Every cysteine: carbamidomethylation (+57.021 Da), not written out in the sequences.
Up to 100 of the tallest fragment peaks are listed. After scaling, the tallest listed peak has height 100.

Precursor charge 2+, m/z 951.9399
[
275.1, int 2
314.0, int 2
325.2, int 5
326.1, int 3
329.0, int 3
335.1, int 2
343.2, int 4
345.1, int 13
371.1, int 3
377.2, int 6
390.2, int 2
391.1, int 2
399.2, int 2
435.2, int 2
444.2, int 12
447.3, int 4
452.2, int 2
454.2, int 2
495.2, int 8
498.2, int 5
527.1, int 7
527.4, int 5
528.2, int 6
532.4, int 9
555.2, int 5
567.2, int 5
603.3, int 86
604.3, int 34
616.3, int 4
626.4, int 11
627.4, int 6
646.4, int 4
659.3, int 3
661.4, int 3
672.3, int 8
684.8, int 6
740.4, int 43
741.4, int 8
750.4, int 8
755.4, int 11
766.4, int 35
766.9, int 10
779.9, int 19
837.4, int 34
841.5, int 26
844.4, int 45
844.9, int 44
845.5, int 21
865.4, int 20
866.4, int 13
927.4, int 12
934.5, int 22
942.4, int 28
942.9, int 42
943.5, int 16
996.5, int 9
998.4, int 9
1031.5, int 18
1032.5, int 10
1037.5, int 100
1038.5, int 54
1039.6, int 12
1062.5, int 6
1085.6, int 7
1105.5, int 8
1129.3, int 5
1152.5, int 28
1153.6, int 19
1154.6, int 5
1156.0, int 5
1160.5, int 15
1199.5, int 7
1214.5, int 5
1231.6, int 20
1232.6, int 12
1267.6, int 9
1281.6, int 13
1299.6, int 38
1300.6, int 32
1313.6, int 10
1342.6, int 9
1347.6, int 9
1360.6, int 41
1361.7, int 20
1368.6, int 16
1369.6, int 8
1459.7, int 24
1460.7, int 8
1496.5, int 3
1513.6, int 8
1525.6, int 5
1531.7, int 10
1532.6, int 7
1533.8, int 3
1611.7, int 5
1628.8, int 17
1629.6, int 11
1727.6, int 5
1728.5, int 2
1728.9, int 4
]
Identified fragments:
275.1 y2
345.1 b3
390.2 y3
444.2 b4
527.1 y4
616.3 y10^2+
626.4 y5
627.4 y5 M+1
672.3 b6
755.4 y6
779.9 y13^2+
837.4 y14^2+
942.9 prec-18^2+
1031.5 y8
1032.5 y8 M+1
1160.5 y9
1214.5 y10-17
1231.6 y10
1232.6 y10 M+1
1342.6 y11-18
1360.6 y11
1361.7 y11 M+1
1459.7 y12
1460.7 y12 M+1
1496.5 b13-17
1513.6 b13
1611.7 b14-17
1628.8 b14
Suggested sequence: NDDVVEAEFEEVHDKK [firm]
Monoisotopic mass: 1901.8643 Da
Error: +0.5 ppm
Matched intensity: 27%
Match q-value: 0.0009
Neutral mass: 1901.865 Da
Order not fixed by the main ion series: N1-D2, F9-E10

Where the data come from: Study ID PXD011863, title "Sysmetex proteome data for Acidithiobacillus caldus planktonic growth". The sample under study is from Acidithiobacillus caldus. Cells pelleted, proteins acetone-precipitated, urea/thiourea dissolved, reduced, alkylated, digested with LysC and trypsin, STAGE-tip cleanup; nanoUPLC HSS T3 C18, 180 min gradient, LTQ Orbitrap Elite positive mode, CID ion-trap MS/MS. Protein digestion was performed with trypsin. The experiment used LTQ Orbitrap Elite as its mass spectrometer. Fragments were measured at unit resolution, so match them within 0.5 m/z.